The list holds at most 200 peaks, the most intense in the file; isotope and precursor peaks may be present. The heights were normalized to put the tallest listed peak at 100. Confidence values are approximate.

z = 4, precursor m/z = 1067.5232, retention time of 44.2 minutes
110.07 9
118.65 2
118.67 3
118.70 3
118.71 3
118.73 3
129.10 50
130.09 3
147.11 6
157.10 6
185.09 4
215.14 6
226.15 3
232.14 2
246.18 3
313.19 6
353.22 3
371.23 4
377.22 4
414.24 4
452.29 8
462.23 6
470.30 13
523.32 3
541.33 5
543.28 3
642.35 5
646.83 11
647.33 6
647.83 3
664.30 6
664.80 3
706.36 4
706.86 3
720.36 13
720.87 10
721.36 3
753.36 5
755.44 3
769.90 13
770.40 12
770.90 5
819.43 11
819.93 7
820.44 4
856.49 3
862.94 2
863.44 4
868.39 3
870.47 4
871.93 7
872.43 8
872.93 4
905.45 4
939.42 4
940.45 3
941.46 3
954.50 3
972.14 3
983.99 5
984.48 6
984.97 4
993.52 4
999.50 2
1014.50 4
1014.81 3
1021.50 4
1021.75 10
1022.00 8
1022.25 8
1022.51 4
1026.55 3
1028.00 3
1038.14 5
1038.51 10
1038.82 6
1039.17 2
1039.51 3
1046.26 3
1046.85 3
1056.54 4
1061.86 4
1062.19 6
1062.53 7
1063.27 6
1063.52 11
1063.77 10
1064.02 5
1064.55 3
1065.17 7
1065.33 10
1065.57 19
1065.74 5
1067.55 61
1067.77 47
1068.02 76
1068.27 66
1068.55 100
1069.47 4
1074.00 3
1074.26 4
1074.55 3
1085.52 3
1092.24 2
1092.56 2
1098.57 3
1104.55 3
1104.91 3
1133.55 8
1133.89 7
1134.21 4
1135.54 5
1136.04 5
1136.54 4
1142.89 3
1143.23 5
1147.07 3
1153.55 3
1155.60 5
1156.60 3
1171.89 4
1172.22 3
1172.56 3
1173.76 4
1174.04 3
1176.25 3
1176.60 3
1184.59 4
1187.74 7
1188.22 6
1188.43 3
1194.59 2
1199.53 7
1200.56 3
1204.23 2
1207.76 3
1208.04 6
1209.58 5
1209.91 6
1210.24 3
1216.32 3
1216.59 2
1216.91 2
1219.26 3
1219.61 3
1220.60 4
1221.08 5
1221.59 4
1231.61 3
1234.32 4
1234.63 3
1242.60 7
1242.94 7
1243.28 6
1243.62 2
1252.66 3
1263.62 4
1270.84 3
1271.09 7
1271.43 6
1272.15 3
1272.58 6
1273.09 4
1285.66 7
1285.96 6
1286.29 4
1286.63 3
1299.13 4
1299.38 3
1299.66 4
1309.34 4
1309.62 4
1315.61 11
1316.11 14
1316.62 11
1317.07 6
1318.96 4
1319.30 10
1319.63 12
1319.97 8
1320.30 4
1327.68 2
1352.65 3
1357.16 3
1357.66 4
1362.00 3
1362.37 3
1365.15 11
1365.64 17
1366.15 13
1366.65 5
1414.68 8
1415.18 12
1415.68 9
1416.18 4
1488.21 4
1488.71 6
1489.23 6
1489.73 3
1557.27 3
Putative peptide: SPKTEVIDGVEHFVVSCGITSDSHPFFTGKNQFVDTEGR [90%]
Calculated monoisotopic mass: 4266.0328 Da; Error: +7.2 ppm; Intensity explained: 32%; Taxon: Akkermansia muciniphila; Residues the ladder does not order: S1-P2, G9-V10, G18-I19, T20-D22, P25-D35, T36-E37, G38-R39
Ion assignments: 232.14 -> y2 +GR | 462.23 -> y4 +TE | 871.93 -> y15^2 | 940.45 -> y16^2 +H | 983.99 -> y17^2 +S | 1135.54 -> y20^2 +TSD | 1220.60 -> y22^2 +GI | 1315.61 -> y24^2 +SC | 1365.15 -> y25^2 +V | 1414.68 -> y26^2 +V | 1488.21 -> y27^2 +F | 1038.14 -> y28^3 +H | 1318.96 -> y36^3 | 1021.50 -> y37^4 +K | 185.09 -> b2 +SP | 313.19 -> b3 +K | 157.10 -> b3^2 | 414.24 -> b4 +T | 543.28 -> b5 +E | 642.35 -> b6 +V | 755.44 -> b7 +I | 870.47 -> b8 +D | 1026.55 -> b10 +GV | 1155.60 -> b11 +E | 646.83 -> b12^2 +H | 720.36 -> b13^2 +F | 769.90 -> b14^2 +V | 819.43 -> b15^2 +V | 862.94 -> b16^2 +S | 999.50 -> b19^2 +CGI | 1194.59 -> b23^2 | 905.45 -> b17-H2O^2 | 1063.27 -> precursor-NH3^4 | 110.07 -> imm(H) | 647.33 -> b12^2+i | 647.83 -> b12^2+2i | 720.87 -> b13^2+i | 721.36 -> b13^2+2i | 770.40 -> b14^2+i | 770.90 -> b14^2+2i | 863.44 -> b16^2+i | 872.43 -> y15^2+i | 872.93 -> y15^2+2i | 984.48 -> y17^2+i | 984.97 -> y17^2+2i | 1021.75 -> y37^4+i | 1022.00 -> y37^4+2i | 1022.25 -> y37^4+3i | 1063.52 -> precursor-NH3^4+i | 1063.77 -> precursor-NH3^4+2i | 1064.02 -> precursor-NH3^4+3i | 1136.04 -> y20^2+i | 1136.54 -> y20^2+2i | 1156.60 -> b11+i | 1316.11 -> y24^2+i | 1316.62 -> y24^2+2i | 1319.30 -> y36^3+i | 1319.63 -> y36^3+2i | 1319.97 -> y36^3+3i | 1365.64 -> y25^2+i | 1366.15 -> y25^2+2i | 1366.65 -> y25^2+3i | 1415.18 -> y26^2+i | 1415.68 -> y26^2+2i | 1416.18 -> y26^2+3i | 1488.71 -> y27^2+i

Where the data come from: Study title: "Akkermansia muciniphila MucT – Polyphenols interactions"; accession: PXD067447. Derived from Akkermansia muciniphila ATCC BAA-835. Sample details: strain: MucT (ATCC BAA-835); material: cells; medium: basal medium; treatment: vehicle control; time: 12 h. The enzyme used for digestion was trypsin. The instrument was Orbitrap Exploris 480, and the fragmentation method was HCD.